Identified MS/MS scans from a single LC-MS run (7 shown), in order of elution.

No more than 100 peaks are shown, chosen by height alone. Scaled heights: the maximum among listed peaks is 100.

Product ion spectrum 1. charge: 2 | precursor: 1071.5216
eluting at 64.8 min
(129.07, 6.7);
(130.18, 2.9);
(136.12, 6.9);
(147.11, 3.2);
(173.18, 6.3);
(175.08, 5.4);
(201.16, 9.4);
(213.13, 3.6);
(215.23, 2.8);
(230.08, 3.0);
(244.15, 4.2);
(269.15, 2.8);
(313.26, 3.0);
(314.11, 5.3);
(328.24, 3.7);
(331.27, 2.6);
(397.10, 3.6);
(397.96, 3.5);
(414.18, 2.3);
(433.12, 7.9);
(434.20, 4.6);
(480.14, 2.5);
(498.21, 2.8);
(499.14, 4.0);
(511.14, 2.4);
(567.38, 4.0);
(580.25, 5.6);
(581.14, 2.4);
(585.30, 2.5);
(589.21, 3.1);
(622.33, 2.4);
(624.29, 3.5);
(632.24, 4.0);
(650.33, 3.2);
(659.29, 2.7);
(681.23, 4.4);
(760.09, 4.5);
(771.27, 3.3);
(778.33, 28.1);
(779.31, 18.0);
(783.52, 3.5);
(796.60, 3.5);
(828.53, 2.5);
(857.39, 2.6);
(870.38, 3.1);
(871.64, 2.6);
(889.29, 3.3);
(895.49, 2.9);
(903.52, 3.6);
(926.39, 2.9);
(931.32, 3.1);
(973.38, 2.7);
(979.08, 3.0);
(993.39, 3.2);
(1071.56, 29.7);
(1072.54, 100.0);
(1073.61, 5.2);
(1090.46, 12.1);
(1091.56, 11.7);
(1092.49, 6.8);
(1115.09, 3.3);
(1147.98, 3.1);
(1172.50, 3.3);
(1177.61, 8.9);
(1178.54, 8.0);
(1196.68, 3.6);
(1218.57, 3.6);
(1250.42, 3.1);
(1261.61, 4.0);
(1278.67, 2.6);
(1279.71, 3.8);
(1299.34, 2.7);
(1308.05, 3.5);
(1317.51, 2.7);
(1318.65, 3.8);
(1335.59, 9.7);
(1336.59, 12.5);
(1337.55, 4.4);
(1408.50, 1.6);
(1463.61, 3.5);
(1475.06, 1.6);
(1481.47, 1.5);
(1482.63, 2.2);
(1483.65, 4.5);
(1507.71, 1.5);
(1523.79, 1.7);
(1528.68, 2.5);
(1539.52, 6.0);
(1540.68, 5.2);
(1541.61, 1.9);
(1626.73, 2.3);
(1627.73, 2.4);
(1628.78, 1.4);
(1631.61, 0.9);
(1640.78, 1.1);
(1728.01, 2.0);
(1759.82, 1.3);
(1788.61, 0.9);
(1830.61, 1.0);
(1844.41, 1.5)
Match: SLLTTSGFGTSPSQPTFGNDK (0.99)
Organism: Xenopus laevis
Residues the ladder does not order: S1-L2, S13-Q14, G18-D20
Ion assignments: 147.11 = y1+; 433.12 = y4+; 580.25 = y5+; 681.23 = y6+; 778.33 = y7+; 993.39 = y9+; 1090.46 = y10+; 1177.61 = y11+; 589.21 = y11++; 1278.67 = y12+; 1335.59 = y13+; 1482.63 = y14+; 1539.52 = y15+; 1626.73 = y16+; 201.16 = b2+; 314.11 = b3+; 129.07 = y1-H2O+; 498.21 = b5-H2O+; 585.30 = b6-H2O+; 1218.57 = b13-H2O+; 173.18 = a2+; 632.24 = a7+; 1336.59 = a14+; 581.14 = y5+ M+1; 779.31 = y7+ M+1; 1178.54 = y11+ M+1; 1540.68 = y15+ M+1; 1627.73 = y16+ M+1

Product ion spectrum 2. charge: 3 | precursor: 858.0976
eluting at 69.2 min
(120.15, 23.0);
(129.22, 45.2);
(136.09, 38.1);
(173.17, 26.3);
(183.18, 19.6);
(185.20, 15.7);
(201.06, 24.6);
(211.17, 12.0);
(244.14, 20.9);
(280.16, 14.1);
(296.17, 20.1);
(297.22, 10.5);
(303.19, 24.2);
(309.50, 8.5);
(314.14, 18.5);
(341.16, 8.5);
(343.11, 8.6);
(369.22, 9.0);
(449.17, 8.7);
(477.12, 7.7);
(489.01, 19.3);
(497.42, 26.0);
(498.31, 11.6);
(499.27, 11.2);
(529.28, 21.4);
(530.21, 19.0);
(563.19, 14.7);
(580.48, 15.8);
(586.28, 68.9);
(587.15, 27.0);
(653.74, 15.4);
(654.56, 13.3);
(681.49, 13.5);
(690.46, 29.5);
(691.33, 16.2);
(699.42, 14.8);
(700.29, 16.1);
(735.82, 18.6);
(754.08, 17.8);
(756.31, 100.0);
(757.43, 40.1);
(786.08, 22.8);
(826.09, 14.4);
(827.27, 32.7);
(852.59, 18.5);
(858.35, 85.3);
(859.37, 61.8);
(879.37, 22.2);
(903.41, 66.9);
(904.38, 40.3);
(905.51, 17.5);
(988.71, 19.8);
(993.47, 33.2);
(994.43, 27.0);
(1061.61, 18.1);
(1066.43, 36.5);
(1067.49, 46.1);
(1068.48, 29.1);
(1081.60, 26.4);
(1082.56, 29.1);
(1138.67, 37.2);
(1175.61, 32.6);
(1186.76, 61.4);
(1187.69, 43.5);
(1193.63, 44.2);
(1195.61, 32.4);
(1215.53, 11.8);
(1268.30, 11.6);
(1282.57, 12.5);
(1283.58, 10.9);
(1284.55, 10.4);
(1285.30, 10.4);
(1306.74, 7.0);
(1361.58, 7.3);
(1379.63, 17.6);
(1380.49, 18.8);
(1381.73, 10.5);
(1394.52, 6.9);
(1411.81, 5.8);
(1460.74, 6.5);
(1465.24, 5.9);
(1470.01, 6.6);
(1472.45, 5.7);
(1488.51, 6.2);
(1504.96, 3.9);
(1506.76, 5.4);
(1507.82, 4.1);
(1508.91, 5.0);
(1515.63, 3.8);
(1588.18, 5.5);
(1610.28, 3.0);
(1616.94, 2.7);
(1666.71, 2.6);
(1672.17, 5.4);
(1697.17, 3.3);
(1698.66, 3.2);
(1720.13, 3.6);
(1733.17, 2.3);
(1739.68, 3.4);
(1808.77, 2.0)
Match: EAPLSSRPAGLNPSEYFGLGPEQR (0.95)
Residues the ladder does not order: E1-A2, P3-L4, S5-N12, P21-E22, Q23-R24
Ion assignments: 303.19 = y2+; 529.28 = y4+; 586.28 = y5+; 699.42 = y6+; 756.31 = y7+; 903.41 = y8+; 1066.43 = y9+; 1195.61 = y10+; 1282.57 = y11+; 1379.63 = y12+; 690.46 = y12++; 1081.60 = y20++; 1186.76 = y22++; 201.06 = b2+; 1193.63 = b12+; 1506.76 = b15+; 754.08 = b15++; 1361.58 = y12-H2O+; 280.16 = b3-H2O+; 1061.61 = b11-H2O+; 1175.61 = b12-H2O+; 120.15 = F immonium; 136.09 = Y immonium; 587.15 = y5+ M+1; 757.43 = y7+ M+1; 904.38 = y8+ M+1; 1283.58 = y11+ M+1; 1380.49 = y12+ M+1; 1507.82 = b15+ M+1

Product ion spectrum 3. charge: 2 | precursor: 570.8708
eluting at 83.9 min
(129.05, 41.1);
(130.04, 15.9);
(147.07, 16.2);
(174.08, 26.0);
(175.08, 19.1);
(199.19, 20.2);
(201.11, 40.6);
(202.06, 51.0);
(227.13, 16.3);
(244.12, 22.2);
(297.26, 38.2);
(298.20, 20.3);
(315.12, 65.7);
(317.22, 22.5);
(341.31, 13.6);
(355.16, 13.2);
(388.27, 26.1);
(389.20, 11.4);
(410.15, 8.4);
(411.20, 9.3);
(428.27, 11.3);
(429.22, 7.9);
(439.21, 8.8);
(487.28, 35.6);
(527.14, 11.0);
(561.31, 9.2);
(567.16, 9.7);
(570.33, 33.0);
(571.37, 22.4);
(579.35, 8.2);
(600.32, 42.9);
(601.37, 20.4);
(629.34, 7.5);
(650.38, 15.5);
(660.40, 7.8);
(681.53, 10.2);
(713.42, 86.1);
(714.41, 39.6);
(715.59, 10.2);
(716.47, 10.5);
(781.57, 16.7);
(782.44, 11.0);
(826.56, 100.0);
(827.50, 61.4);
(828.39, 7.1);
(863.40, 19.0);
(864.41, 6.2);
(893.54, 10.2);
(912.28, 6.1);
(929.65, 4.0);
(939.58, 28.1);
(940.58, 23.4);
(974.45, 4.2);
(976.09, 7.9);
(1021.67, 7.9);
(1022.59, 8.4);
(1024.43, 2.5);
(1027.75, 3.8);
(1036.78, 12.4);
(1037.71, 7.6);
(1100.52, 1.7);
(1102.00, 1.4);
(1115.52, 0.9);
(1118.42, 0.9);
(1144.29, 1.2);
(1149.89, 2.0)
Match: NSIILLVAGLK (0.99)
Organism: Xenopus laevis
Residues the ladder does not order: N1-S2, G9-L10
Ion assignments: 147.07 = y1+; 317.22 = y3+; 388.27 = y4+; 487.28 = y5+; 244.12 = y5++; 600.32 = y6+; 713.42 = y7+; 826.56 = y8+; 939.58 = y9+; 202.06 = b2+; 315.12 = b3+; 428.27 = b4+; 129.05 = y1-H2O+; 410.15 = b4-H2O+; 411.20 = b4-NH3+; 863.40 = b9-H2O+; 174.08 = a2+; 601.37 = y6+ M+1; 714.41 = y7+ M+1; 827.50 = y8+ M+1

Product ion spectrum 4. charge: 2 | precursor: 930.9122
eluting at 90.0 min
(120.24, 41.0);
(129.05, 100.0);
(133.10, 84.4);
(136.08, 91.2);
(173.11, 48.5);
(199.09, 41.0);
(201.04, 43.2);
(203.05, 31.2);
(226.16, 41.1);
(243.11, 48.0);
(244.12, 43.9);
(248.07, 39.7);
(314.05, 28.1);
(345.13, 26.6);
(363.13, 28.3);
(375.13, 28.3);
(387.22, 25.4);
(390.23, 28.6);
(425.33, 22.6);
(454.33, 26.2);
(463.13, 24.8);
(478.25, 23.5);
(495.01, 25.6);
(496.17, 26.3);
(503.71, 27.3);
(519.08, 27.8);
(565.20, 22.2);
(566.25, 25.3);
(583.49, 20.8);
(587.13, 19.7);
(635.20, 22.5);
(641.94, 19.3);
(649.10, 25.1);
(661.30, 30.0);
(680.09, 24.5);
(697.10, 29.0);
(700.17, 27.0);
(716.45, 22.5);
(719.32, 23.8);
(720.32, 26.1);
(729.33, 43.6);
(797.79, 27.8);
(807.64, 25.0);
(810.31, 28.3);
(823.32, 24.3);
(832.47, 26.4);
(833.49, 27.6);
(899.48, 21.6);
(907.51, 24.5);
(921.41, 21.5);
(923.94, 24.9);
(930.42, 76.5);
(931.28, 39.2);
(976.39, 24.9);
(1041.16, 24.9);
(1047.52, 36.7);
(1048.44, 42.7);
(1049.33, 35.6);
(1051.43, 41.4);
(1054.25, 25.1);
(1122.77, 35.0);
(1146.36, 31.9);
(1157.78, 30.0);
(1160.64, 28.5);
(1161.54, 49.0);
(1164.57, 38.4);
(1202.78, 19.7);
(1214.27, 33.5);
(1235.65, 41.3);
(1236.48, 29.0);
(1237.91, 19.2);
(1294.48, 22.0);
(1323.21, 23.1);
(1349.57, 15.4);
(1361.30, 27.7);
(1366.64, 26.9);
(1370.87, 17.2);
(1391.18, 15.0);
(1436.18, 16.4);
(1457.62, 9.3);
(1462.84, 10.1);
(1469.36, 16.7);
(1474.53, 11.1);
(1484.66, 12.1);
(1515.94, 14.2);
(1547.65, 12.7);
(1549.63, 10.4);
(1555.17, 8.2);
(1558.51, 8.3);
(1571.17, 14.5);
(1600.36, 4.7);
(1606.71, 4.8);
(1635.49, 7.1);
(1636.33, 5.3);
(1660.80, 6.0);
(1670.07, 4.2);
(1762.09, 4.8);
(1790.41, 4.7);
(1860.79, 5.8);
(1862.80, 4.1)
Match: LKGDYETIMLAMCGSDN (0.98)
Residues the ladder does not order: L1-M9, C13-S15
Ion assignments: 133.10 = y1+; 248.07 = y2+; 495.01 = y5+; 697.10 = y7+; 810.31 = y8+; 1051.43 = b9+; 1164.57 = b10+; 1235.65 = b11+; 1366.64 = b12+; 375.13 = y4-NH3+; 680.09 = y7-NH3+; 1349.57 = b12-NH3+; 136.08 = Y immonium; 1236.48 = b11+ M+1

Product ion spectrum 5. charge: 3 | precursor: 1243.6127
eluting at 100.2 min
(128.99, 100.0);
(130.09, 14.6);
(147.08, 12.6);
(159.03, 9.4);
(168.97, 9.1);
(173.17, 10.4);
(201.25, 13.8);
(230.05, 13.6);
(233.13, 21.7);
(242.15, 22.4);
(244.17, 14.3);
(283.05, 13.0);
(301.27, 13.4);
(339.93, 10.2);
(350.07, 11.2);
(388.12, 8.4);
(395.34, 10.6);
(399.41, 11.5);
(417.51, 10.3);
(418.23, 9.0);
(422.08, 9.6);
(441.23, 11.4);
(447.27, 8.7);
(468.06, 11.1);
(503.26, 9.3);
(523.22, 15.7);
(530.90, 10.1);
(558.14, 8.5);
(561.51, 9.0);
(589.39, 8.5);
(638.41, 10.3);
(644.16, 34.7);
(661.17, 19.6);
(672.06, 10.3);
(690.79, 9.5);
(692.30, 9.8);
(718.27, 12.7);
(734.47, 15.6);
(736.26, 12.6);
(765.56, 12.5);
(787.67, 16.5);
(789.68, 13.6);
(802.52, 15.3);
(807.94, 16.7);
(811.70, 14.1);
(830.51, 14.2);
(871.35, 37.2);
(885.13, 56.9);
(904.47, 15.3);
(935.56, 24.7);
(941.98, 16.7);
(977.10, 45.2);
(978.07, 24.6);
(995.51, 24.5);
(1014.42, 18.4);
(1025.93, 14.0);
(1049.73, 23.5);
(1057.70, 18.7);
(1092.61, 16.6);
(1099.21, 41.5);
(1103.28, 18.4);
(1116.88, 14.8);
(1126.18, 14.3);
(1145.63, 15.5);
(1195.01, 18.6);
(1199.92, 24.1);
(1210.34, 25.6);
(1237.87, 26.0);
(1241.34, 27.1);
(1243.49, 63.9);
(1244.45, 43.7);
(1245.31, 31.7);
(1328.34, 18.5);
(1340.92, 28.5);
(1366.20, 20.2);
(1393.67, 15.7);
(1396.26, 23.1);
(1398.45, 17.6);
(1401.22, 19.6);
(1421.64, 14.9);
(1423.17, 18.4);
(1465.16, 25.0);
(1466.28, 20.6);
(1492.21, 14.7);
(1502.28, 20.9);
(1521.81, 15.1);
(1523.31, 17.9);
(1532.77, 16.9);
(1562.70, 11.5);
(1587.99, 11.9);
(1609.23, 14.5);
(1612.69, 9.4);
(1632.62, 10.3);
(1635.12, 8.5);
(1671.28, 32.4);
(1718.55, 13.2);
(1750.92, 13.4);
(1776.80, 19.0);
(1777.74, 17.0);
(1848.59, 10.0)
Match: FLKPNGNMFPTIGDVHLAPFTDEQLYMEQFTK (0.90)
Residues the ladder does not order: F1-K3, P4-F9, P10-V15, F20-E28, F30-T31
Ion assignments: 147.08 = y1+; 395.34 = y3+; 523.22 = y4+; 1776.80 = y14+; 1049.73 = y17++; 1340.92 = y23++; 1671.28 = y29++; 885.13 = b16++; 941.98 = b17++; 977.10 = b18++; 1025.93 = b19++; 128.99 = y1-H2O+; 1750.92 = b16-H2O+; 233.13 = a2+; 1099.21 = y18++ or b20++; 1532.77 = y12+ or b14+; 1237.87 = prec-H2O+++; 1777.74 = y14+ M+1

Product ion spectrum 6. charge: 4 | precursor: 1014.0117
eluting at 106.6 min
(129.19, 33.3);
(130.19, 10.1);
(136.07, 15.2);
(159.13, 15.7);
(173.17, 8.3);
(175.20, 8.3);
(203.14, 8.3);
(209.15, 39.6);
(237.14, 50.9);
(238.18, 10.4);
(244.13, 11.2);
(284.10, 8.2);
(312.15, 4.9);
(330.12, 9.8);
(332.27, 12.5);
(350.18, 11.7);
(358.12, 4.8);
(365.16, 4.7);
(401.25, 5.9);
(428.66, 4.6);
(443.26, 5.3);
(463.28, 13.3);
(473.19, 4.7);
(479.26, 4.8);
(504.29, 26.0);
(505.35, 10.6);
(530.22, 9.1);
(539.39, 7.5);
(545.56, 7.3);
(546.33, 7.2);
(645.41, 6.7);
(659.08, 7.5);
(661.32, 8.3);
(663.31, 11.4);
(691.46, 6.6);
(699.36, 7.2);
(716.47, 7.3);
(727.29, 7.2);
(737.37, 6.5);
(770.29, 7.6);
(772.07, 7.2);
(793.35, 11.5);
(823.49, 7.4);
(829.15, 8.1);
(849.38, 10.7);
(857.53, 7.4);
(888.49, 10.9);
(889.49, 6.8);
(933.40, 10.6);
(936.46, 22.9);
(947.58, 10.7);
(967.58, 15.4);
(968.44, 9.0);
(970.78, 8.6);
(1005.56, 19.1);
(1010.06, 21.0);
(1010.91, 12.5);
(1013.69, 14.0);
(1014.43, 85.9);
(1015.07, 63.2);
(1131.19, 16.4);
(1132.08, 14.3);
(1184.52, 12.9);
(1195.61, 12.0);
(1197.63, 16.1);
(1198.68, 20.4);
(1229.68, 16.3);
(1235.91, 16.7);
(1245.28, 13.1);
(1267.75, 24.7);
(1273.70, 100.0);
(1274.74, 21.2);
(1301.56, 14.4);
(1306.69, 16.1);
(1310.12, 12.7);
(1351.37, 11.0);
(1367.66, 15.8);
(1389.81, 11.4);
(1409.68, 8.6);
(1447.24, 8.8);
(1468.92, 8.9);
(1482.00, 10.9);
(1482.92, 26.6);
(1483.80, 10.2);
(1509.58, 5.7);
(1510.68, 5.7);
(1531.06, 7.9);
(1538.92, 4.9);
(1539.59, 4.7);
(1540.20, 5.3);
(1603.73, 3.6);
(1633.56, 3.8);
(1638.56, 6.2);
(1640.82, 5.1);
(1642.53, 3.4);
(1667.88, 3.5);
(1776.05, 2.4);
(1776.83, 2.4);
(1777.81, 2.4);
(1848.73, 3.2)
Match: HVLISLGEKLTEDEVETLLSAHEDANGCINYEELIR (0.99)
Organism: Xenopus laevis
Residues the ladder does not order: H1-V2, S5-L6, G7-E8, T11-E12, D13-E14, E16-T17, S20-H22, D24-I29, N30-Y31
Ion assignments: 175.20 = y1+; 401.25 = y3+; 530.22 = y4+; 330.12 = y5++; 936.46 = y7+; 1509.58 = y13+; 1638.56 = y14+; 967.58 = y17++; 1195.61 = y21++; 1245.28 = y22++; 1482.00 = y26++; 1538.92 = y27++; 1197.63 = y32+++; 237.14 = b2+; 350.18 = b3+; 463.28 = b4+; 663.31 = b6+; 849.38 = b8+; 661.32 = b12++; 947.58 = b17++; 645.41 = b6-H2O+; 209.15 = a2+; 332.27 = b6++ or b3-H2O+; 136.07 = Y immonium; 1510.68 = y13+ M+1

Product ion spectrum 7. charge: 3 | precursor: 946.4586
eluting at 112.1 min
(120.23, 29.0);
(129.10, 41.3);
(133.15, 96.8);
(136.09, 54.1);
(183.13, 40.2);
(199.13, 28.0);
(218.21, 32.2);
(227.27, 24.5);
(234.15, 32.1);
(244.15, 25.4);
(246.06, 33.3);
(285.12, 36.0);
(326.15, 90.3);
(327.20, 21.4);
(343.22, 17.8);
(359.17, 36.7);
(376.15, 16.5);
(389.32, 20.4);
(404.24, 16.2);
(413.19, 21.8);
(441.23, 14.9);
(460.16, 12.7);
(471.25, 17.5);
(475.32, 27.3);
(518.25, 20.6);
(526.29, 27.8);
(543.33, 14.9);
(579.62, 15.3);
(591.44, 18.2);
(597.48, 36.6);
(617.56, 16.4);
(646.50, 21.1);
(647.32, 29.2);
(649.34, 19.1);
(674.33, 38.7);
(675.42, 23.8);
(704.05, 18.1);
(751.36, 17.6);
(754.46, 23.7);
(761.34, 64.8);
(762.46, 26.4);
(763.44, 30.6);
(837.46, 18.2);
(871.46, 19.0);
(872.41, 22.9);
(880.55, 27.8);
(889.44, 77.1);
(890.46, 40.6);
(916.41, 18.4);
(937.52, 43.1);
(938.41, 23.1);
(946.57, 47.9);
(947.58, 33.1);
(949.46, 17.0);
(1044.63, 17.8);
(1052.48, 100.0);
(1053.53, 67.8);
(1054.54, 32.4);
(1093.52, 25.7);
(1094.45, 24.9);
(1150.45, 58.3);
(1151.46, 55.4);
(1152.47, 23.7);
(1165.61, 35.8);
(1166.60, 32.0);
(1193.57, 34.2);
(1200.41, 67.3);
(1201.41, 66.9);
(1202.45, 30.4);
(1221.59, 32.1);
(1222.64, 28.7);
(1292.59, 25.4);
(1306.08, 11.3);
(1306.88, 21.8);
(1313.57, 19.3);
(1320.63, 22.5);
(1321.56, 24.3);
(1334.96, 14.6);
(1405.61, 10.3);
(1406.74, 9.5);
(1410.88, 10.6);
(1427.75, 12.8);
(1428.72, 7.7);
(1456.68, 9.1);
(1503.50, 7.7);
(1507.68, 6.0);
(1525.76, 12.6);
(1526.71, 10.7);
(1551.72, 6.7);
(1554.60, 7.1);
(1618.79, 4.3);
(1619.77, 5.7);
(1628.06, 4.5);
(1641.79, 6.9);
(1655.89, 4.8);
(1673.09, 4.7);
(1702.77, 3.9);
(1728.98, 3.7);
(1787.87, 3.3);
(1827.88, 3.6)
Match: FHQLLDDESDPLDFLYQSGVELTR (0.99)
Residues the ladder does not order: F1-H2, L5-S9, G19-V20, L22-R24
Ion assignments: 389.32 = y3+; 518.25 = y4+; 674.33 = y6+; 761.34 = y7+; 889.44 = y8+; 1052.48 = y9+; 1165.61 = y10+; 1427.75 = y12+; 285.12 = b2+; 413.19 = b3+; 526.29 = b4+; 543.33 = b9++; 1200.41 = b10+; 649.34 = b11++; 1525.76 = b13+; 763.44 = b13++; 871.46 = y8-H2O+; 872.41 = y8-NH3+; 1619.77 = y14-H2O+; 1507.68 = b13-H2O+; 754.46 = b13-H2O++ or b6+; 136.09 = Y immonium; 762.46 = y7+ M+1; 890.46 = y8+ M+1; 1053.53 = y9+ M+1; 1166.60 = y10+ M+1; 1428.72 = y12+ M+1; 1526.71 = b13+ M+1

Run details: Species of origin: Xenopus laevis. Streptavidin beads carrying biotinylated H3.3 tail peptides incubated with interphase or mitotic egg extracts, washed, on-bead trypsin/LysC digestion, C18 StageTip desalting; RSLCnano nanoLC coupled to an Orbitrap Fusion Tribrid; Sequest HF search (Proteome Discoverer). Recorded for this sample: material: egg extract; extract: biotinylated H3.3 N-terminal tail peptide pull-down, streptavidin beads. enzyme=trypsin. Method used for fragmentation: HCD. The fragment scans are low resolution (about ±0.5 m/z).